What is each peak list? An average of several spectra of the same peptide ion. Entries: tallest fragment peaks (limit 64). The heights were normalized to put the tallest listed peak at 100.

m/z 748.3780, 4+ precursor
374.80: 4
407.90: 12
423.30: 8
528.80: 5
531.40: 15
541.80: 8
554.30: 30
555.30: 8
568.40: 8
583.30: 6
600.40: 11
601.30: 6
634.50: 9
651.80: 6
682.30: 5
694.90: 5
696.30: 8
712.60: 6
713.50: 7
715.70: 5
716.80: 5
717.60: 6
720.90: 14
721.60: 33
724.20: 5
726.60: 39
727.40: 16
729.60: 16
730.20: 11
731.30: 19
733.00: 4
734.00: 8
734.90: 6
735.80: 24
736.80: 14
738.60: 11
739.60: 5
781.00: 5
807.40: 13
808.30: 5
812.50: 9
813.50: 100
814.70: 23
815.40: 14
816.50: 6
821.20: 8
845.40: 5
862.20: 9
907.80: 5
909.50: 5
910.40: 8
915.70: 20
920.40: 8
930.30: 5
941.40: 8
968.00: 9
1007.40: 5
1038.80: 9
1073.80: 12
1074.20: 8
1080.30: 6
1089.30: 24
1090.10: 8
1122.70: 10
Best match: NRPSVPPPPNPPGTHMGDGGLTPSVPTASR, probable, 90%
Mods: none
Elemental formula: C128H204N40O41S
Share of listed intensity explained: 41%
Cleavages seen: 7 of 29
Protein: Rho GTPase-activating protein 17 (Arhgap17, Q99N37)
Protein positions: 783-812
Taxon: Rattus norvegicus
Fragment annotation:
374.80: 4 "unknown"
407.90: 12 "y8 2+"
423.30: 8 "b8 2+"
528.80: 5 "unknown"
531.40: 15 "y5"
541.80: 8 "unknown"
554.30: 30 "b5"
555.30: 8 "b5 isotope"
568.40: 8 "unknown"
583.30: 6 "unknown"
600.40: 11 "unknown"
601.30: 6 "unknown"
634.50: 9 "b6-NH3"
651.80: 6 "unknown"
682.30: 5 "unknown"
694.90: 5 "unknown"
696.30: 8 "unknown"
712.60: 6 "unknown"
713.50: 7 "unknown"
715.70: 5 "unknown"
716.80: 5 "unknown"
717.60: 6 "y7"
720.90: 14 "unknown"
721.60: 33 "unknown"
724.20: 5 "unknown"
726.60: 39 "b22 3+"
727.40: 16 "unknown"
729.60: 16 "unknown"
730.20: 11 "unknown"
731.30: 19 "unknown"
733.00: 4 "unknown"
734.00: 8 "unknown"
734.90: 6 "unknown"
735.80: 24 "unknown"
736.80: 14 "unknown"
738.60: 11 "unknown"
739.60: 5 "unknown"
781.00: 5 "unknown"
807.40: 13 "unknown"
808.30: 5 "unknown"
812.50: 9 "unknown"
813.50: 100 "y25 3+"
814.70: 23 "unknown"
815.40: 14 "unknown"
816.50: 6 "unknown"
821.20: 8 "unknown"
845.40: 5 "unknown"
862.20: 9 "y18-H2O 2+"
907.80: 5 "unknown"
909.50: 5 "unknown"
910.40: 8 "unknown"
915.70: 20 "y9"
920.40: 8 "unknown"
930.30: 5 "unknown"
941.40: 8 "unknown"
968.00: 9 "y20 2+"
1007.40: 5 "unknown"
1038.80: 9 "b21 2+"
1073.80: 12 "y22 2+"
1074.20: 8 "unknown"
1080.30: 6 "unknown"
1089.30: 24 "b22 2+"
1090.10: 8 "unknown"
1122.70: 10 "unknown"

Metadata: Organism(s): Rattus norvegicus. Which fragmentation method? CID. Fragments were measured at unit resolution, so match them within 0.5 m/z.